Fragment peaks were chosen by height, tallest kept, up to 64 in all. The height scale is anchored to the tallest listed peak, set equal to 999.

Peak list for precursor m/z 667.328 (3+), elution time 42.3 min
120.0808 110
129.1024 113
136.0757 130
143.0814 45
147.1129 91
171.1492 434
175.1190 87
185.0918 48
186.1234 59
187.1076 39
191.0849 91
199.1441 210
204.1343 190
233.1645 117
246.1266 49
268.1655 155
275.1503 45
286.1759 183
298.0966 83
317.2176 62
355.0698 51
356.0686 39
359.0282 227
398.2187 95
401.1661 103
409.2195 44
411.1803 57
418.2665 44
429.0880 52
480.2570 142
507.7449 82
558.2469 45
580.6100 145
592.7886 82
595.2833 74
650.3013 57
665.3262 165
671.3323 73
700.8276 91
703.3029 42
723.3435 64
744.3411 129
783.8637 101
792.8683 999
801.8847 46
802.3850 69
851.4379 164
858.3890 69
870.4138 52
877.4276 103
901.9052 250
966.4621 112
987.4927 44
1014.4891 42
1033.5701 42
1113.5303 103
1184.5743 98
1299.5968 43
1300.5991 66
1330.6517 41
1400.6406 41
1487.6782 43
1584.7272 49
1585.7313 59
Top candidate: FLHC(+57.02)LPAFHDDQTTLGK, 0.99
PTMs: carbamidomethylation on C4 | Calculated monoisotopic mass: 1998.9622 Da | Explained intensity: 27% | Bond coverage: 10 of 16 | Protein's organism: Escherichia coli | Stretches of unproven order: F1-L2, P6-F8, D10-T13
Matched peaks: 147.1129 is y1 +K, 204.1343 is y2 +G, 317.2176 is y3 +L, 418.2665 is y4 +T, 877.4276 is y8, 1014.4891 is y9 +H, 507.7449 is y9++, 665.3262 is y12++ +PAF, 801.8847 is y14++ +C(+57.02)L, 870.4138 is y15++ +H, 580.6100 is y15+++, 398.2187 is b3 +FLH, 558.2469 is b4 +C(+57.02), 671.3323 is b5 +L, 129.1024 is y1-H2O, 186.1234 is y2-H2O, 187.1076 is y2-NH3, 1585.7313 is y14-NH3, 233.1645 is a2, 411.1803 is int(LHC(+57.02)), 120.0808 is immonium F, 802.3850 is y14++ M+1

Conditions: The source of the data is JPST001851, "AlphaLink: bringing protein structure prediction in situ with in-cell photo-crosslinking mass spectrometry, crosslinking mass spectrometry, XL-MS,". The sample originates from Escherichia coli. Experimental condition: run type: fraction series; strain: K12; material: cells; treatment: photo-leucine labelling and in-cell UV crosslinking; dose: 0.75 mM photo-leucine; time: 22 h growth; medium: M9 minimal medium with 0.2% glucose; extract: membrane fraction, crosslinked peptides enriched by SCX and SEC; fraction: SCX20_SEC10. The sample was digested using trypsin. Run on Orbitrap Fusion Lumos.